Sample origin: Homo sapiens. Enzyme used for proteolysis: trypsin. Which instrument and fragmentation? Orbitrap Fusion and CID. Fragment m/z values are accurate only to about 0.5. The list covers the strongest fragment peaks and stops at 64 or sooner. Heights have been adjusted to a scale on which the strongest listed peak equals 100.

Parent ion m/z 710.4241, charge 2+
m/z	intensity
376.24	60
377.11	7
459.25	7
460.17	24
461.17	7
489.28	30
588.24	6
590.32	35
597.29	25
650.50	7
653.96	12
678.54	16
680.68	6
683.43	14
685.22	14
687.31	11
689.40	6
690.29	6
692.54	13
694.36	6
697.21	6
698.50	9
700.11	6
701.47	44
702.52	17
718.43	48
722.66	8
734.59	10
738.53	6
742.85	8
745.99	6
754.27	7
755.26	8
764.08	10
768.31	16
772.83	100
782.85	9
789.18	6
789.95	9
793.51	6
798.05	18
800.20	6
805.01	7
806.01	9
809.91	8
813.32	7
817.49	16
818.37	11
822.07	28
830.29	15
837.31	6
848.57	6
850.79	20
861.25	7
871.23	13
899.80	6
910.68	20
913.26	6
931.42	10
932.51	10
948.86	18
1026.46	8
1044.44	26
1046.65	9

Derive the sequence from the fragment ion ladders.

With a charge of 2+, the precursor at m/z 710.4241 amounts to 1418.834 Da as a neutral molecule.

y-ion series, C-terminus onward, starting at 19.018 (water plus a proton):
y1 376.24: +357.22 = K(+229.16)
y2 489.28: +113.04 = L/I
y3 590.32: +101.04 = T
y4 718.43: +128.11 = Q
y5 817.49: +99.06 = V
y6 932.51: +115.02 = D
y7 1046.65: +114.14 = N
Whole peptide (MH+) minus the last y ion: 373.19 = residues not identified by this step

Stepping through the b ions from the N-terminus, beginning from a proton (1.007):
b(n) 830.29: +829.28 = residues not identified by this step
b(n) 931.42: +101.13 = T
b(n) 1044.44: +113.02 = L/I
From the end of the b ladder to the whole peptide (MH+, less water): 357.39 = K(+229.16)

Combined: [gap 373.19]NDVQTLK(+229.16). These steps give only the mass of each gap. Each L may be isoleucine.

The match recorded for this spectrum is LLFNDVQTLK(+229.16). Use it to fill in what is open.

Gap 373.19 -> LLF (373.237)
Peptide mass: 1418.834 Da (calculated).

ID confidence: 99%
Interpreted peaks: y1 376.24, y1 iso1 377.11, a4 460.17, y2 489.28, y3 590.32, y8 2+ 597.29, y9 2+ 653.96, b6-NH3 685.22, prec-H2O 2+ 701.47, y4 718.43, b7-NH3 813.32, y5 817.49, y5 iso1 818.37, b7 830.29, b8 931.42, y6 932.51, b9-H2O 1026.46, b9 1044.44, y7 1046.65